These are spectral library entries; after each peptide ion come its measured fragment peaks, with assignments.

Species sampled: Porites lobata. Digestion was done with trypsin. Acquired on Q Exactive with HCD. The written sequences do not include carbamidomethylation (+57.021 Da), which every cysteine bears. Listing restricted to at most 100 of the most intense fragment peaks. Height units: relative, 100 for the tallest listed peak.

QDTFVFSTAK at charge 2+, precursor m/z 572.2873
m/z 1030.531 (6) / m/z 929.487 (23) / m/z 900.485 (9) [y8] /
m/z 899.501 (4) / m/z 881.412 (5) / m/z 800.445 (26) /
m/z 799.437 (7) [y7] / m/z 757.426 (4) / m/z 734.343 (10) /
m/z 687.360 (32) / m/z 653.243 (4) / m/z 652.367 (13) [y6] /
m/z 644.344 (9) / m/z 563.281 (25) [p-18^2] / m/z 556.320 (28) /
m/z 555.296 (14) / m/z 554.274 (4) / m/z 553.298 (24) [y5] /
m/z 538.217 (2) / m/z 476.255 (13) / m/z 475.182 (4) [b4-17] /
m/z 457.171 (4) / m/z 451.230 (4) / m/z 447.189 (5) /
m/z 445.211 (24) / m/z 442.277 (14) / m/z 429.176 (7) /
m/z 427.201 (10) / m/z 406.230 (12) [y4] / m/z 385.255 (6) /
m/z 379.201 (4) / m/z 367.197 (7) / m/z 355.160 (3) /
m/z 344.182 (13) / m/z 328.114 (4) [b3-17] / m/z 327.130 (4) [b3-18] /
m/z 326.171 (16) / m/z 318.197 (5) / m/z 314.171 (5) /
m/z 312.228 (5) / m/z 296.160 (13) / m/z 263.102 (4) /
m/z 251.067 (6) / m/z 249.072 (6) / m/z 244.165 (6) /
m/z 244.093 (7) [b2] / m/z 243.134 (11) / m/z 242.150 (4) /
m/z 235.108 (19) / m/z 231.097 (8) / m/z 229.118 (4) /
m/z 228.134 (4) / m/z 227.066 (5) [b2-17] / m/z 226.082 (10) [b2-18] /
m/z 225.124 (4) / m/z 221.128 (4) / m/z 218.150 (5) [y2] /
m/z 216.098 (4) [a2] / m/z 215.139 (45) / m/z 213.087 (5) /
m/z 210.025 (13) / m/z 203.103 (6) / m/z 201.123 (7) [y2-17] /
m/z 200.139 (4) [y2-18] / m/z 199.181 (8) / m/z 199.144 (4) /
m/z 199.071 (4) / m/z 198.087 (4) / m/z 197.128 (31) /
m/z 187.144 (27) / m/z 185.129 (4) / m/z 181.061 (4) /
m/z 178.053 (4) / m/z 175.119 (17) / m/z 171.113 (6) /
m/z 169.134 (9) / m/z 159.091 (8) / m/z 152.107 (6) /
m/z 148.060 (5) / m/z 147.113 (17) [y1] / m/z 143.118 (4) /
m/z 142.123 (11) / m/z 136.076 (15) / m/z 130.086 (8) [y1-17] /
m/z 130.065 (4) / m/z 130.050 (3) / m/z 129.102 (17) [y1-18] /
m/z 129.066 (5) / m/z 126.055 (4) / m/z 120.081 (59) [imm F] /
m/z 110.072 (6) / m/z 104.053 (8) / m/z 102.055 (11) /
m/z 101.071 (9) [a1] / m/z 97.396 (2) / m/z 88.040 (6) [imm D] /
m/z 87.056 (3) / m/z 86.097 (100) / m/z 84.081 (11) [imm K-17] /
m/z 84.045 (9) [imm Q-17]
How sure: 99%

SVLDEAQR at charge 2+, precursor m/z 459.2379
m/z 731.368 (30) [y6] / m/z 618.284 (18) [y5] / m/z 503.257 (17) [y4] /
m/z 485.247 (1) [y4-18] / m/z 456.256 (6) / m/z 441.979 (2) /
m/z 398.123 (2) / m/z 374.214 (8) [y3] / m/z 366.187 (2) [y6^2] /
m/z 349.986 (4) / m/z 303.177 (2) [y2] / m/z 301.186 (1) /
m/z 297.119 (8) / m/z 286.176 (2) / m/z 286.151 (1) [y2-17] /
m/z 261.144 (2) / m/z 260.196 (4) / m/z 251.068 (2) /
m/z 250.118 (6) / m/z 247.129 (2) / m/z 246.181 (2) /
m/z 241.064 (3) / m/z 229.118 (5) [int LD] / m/z 215.139 (3) /
m/z 213.160 (3) [int VL] / m/z 213.069 (3) / m/z 210.025 (2) /
m/z 201.123 (5) [int LD-28] / m/z 201.087 (2) [int EA] / m/z 199.144 (2) /
m/z 197.128 (2) / m/z 187.144 (4) / m/z 187.108 (34) [b2] /
m/z 185.165 (4) [int VL-28] / m/z 185.128 (1) / m/z 185.092 (2) /
m/z 183.113 (2) / m/z 175.119 (12) [y1] / m/z 173.128 (3) /
m/z 159.113 (100) [a2] / m/z 157.133 (3) / m/z 147.113 (8) /
m/z 136.076 (6) / m/z 130.086 (3) / m/z 129.102 (10) /
m/z 120.081 (2) / m/z 114.092 (4) / m/z 102.055 (2) [imm E] /
m/z 101.071 (3) [imm Q] / m/z 97.396 (2) / m/z 97.393 (1) /
m/z 87.056 (5) / m/z 86.097 (43) [imm L/I] / m/z 84.081 (5) /
m/z 84.045 (4) [imm E-18] / m/z 81.263 (1) / m/z 74.061 (2) /
m/z 72.081 (16) [imm V] / m/z 70.066 (7)
How sure: 99%